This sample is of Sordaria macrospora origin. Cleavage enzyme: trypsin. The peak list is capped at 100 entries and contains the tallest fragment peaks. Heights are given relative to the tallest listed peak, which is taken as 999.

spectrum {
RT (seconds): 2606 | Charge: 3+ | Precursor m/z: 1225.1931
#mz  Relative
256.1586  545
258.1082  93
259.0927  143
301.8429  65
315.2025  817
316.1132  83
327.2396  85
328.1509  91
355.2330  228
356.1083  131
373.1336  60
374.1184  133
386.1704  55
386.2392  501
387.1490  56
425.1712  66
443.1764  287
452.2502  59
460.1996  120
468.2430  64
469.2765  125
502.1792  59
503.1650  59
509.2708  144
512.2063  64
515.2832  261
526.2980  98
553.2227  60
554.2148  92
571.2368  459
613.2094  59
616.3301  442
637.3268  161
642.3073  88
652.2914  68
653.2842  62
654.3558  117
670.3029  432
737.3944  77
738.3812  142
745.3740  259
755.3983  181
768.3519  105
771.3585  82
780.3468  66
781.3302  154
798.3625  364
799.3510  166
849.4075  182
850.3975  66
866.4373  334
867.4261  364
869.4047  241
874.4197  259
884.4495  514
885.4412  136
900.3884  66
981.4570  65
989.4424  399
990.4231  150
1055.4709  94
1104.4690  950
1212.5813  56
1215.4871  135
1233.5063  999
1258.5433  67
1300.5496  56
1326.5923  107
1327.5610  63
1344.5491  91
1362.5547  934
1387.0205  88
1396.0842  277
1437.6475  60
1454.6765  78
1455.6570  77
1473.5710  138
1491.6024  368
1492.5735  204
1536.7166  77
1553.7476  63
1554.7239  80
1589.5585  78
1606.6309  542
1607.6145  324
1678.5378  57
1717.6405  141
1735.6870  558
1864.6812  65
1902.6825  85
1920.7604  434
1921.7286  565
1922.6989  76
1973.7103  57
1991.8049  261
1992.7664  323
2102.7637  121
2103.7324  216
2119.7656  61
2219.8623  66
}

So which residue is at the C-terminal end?
K = lysine.

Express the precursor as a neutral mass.
3672.557 Da = 3 × (m/z − 1.00728).

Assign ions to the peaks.
y3 (315.2025); y4 (386.2392); y5 (515.2832); y6 (616.3301); y7 (745.3740); y8 (874.4197); y9 (989.4424); y10 (1104.4690); y11 (1233.5063); y12 (1362.5547); y13 (1491.6024); y14 (1606.6309); y15 (1735.6870); y17 (1921.7286); y18 (1992.7664); b4 (355.2330); b5 (469.2765); b6 (526.2980); b7 (654.3558); b8 (755.3983); b9 (884.4495); b14 (1454.6765); b15 (1553.7476); y11-H2O (1215.4871); y12-H2O (1344.5491); y13-H2O (1473.5710); y15-H2O (1717.6405); b5-NH3 (452.2502); b6-NH3 (509.2708); b7-NH3 (637.3268); b8-H2O (737.3944); b8-NH3 (738.3812); b9-H2O (866.4373); b9-NH3 (867.4261); b14-NH3 (1437.6475); b15-NH3 (1536.7166); a4 (327.2396); internal AGE (258.1082); internal EE (259.0927); internal GEE (316.1132); internal TEP (328.1509); internal EED-H2O (356.1083); internal EDQ (373.1336); internal EED (374.1184); internal AGEE (387.1490); internal PTED (443.1764); internal EEDE (503.1650); internal PTEDQ (571.2368); internal PTEDQV (670.3029)

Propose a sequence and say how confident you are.
  AAIVNGQTEPTEDQVQAGEEDEEEDDEETEAAPK (confidence 99%)

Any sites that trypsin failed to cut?
Zero missed sites.

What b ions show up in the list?
b4, b5, b6, b7, b8, b9, b14 and b15.